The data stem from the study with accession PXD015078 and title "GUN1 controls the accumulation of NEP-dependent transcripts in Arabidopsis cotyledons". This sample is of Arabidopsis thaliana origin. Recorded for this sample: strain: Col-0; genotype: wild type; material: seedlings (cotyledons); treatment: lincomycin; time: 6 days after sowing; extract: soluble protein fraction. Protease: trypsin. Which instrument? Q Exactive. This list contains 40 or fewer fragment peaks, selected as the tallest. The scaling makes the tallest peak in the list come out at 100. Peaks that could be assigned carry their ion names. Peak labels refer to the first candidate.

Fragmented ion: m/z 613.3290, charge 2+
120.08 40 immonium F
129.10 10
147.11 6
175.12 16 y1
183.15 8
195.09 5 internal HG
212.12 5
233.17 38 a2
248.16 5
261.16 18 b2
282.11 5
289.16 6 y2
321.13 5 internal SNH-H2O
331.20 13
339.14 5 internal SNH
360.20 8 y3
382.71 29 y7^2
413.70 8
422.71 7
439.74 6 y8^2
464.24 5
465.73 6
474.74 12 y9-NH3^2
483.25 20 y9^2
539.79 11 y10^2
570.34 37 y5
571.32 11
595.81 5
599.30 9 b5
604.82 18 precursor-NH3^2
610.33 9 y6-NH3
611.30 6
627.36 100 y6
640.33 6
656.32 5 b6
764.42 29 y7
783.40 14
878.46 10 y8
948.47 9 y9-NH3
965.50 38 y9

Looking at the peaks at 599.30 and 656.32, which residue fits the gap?
The observed gap, 57.02, agrees with the residue mass of glycine (G), 57.02.

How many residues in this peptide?
It has 11 residues.

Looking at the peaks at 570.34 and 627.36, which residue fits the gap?
The gap comes to 57.02. The residue that fits is glycine (G), residue mass 57.02.

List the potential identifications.
* FLSNHGPLANR (confident)

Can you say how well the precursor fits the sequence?
+5.8 ppm, based on a calculated m/z of 613.3255.